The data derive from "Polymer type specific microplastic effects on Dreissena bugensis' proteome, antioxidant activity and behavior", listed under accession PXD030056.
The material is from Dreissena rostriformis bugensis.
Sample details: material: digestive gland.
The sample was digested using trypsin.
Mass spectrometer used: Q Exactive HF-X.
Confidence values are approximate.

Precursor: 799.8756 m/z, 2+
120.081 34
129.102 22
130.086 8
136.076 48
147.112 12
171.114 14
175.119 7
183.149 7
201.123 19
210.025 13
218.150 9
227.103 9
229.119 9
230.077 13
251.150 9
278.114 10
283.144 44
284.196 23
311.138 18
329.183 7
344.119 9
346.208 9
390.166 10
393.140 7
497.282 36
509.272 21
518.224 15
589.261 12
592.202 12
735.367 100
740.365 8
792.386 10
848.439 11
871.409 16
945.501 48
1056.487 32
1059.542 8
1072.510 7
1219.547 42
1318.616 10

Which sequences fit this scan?
  FYNDNPLPEYQAK (almost certain, 99%)

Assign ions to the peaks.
[(735.367, "y6"), (136.076, "immonium Y"), (945.501, "y8"), (283.144, "a2"), (120.081, "immonium F"), (129.102, "y1-H2O"), (509.272, "y4"), (201.123, "y2-NH3"), (311.138, "b2"), (518.224, "internal PEYQ"), (230.077, "internal ND"), (589.261, "internal PEYQA"), (147.112, "y1"), (848.439, "y7"), (390.166, "internal PEY"), (278.114, "internal YN"), (227.103, "internal PE"), (218.150, "y2"), (344.119, "internal NDN"), (346.208, "y3"), (130.086, "y1-NH3"), (1059.542, "y9"), (329.183, "y3-NH3"), (393.140, "internal YND")]

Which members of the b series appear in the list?
b2.

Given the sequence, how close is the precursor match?
Calculated m/z: 799.8779; error: -2.9 ppm.